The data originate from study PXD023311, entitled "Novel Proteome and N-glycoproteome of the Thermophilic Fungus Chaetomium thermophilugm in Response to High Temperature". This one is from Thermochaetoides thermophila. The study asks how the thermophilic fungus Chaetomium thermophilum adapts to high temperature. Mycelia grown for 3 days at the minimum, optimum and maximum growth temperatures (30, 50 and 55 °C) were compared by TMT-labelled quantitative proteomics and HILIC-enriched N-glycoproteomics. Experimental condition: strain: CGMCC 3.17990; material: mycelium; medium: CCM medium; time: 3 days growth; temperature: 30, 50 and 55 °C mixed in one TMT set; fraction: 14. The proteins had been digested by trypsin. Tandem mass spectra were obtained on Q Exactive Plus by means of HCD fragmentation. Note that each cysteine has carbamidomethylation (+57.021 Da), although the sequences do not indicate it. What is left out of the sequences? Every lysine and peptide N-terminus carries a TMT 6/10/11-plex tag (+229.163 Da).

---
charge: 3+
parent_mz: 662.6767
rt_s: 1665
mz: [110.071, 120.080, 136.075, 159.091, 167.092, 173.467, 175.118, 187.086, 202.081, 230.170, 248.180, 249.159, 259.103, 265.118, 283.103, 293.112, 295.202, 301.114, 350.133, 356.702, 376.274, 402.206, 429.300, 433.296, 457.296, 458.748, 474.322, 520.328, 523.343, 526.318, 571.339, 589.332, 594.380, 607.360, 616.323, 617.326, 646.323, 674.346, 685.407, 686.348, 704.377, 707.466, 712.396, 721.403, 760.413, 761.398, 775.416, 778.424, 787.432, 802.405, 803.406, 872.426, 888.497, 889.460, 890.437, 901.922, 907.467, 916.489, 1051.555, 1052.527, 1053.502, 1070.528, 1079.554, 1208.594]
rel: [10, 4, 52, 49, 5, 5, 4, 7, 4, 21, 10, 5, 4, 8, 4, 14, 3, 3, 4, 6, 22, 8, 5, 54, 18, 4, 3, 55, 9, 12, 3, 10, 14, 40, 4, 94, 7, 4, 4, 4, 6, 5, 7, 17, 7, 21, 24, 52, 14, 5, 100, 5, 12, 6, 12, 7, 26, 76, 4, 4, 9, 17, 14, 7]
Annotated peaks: 136.075: immonium Y | 159.091: immonium W | 202.081: NS internal | 230.170: tag ion | 259.103: GNS internal | 265.118: YE-CO internal | 283.103: EGN-H2O internal | 293.112: YE internal | 301.114: EGN internal | 350.133: YEG internal | 376.274: y1 | 429.300: a3 | 433.296: y2 | 457.296: b3 | 520.328: y3 | 589.332: a4 | 607.360: y4 | 617.326: b4 | 704.377: y5-NH3 | 721.403: y5 | 760.413: y6-H2O | 761.398: y6-NH3 | 778.424: y6 | 803.406: b5 | 888.497: a6 | 889.460: y7-H2O | 890.437: y7-NH3 | 907.467: y7 | 916.489: b6 | 1051.555: a7 | 1052.527: y8-H2O | 1053.502: y8-NH3 | 1070.528: y8 | 1079.554: b7 | 1208.594: b8
ID: GGLCWLYEGNSSGK
Confidence in the match: 99%
Close rivals: none close
Mods: only the fixed ones | Molecular formula: C82[13C]8H138N20[15N]2O26S | Monoisotopic mass: 1985.0082 Da | Precursor error: +0.0 ppm | Share of listed intensity explained: 81% | Bonds covered: 11 of 13 | Species: Chaetomium thermophilum | Precursor neutral mass: 1985.008 Da | Order not shown by the fragments: G1-L3